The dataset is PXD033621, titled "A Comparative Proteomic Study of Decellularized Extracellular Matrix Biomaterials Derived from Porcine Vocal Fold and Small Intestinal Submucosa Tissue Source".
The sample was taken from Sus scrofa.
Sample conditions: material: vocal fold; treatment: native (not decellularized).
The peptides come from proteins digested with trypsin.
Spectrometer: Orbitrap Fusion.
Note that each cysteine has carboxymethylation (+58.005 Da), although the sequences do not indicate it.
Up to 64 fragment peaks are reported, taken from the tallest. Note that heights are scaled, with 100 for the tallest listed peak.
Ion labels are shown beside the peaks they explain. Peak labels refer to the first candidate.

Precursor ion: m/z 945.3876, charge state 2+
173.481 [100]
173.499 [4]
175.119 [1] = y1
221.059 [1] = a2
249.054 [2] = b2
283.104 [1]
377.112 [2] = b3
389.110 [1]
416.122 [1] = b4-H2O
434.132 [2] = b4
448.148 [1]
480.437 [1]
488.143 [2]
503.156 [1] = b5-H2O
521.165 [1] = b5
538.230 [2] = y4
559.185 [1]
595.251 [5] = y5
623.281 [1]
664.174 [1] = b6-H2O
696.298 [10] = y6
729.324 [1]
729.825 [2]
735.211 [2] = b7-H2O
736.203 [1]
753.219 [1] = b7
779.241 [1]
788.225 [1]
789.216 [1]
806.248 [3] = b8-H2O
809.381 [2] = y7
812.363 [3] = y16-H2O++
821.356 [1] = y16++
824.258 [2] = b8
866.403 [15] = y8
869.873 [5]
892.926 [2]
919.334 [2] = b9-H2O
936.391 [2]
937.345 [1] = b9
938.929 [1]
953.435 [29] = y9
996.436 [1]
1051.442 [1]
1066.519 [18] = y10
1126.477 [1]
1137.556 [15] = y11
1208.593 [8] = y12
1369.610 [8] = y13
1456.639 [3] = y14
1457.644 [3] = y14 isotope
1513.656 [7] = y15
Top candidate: SCQGSCAALSGLTGCTTR
Est. probability: 0.99
Runners-up: none
Modified residues: only the fixed ones; Chemical formula: C71H120N22O32S3; Precursor mass error: +0.3 ppm; Bond coverage: 14 of 17; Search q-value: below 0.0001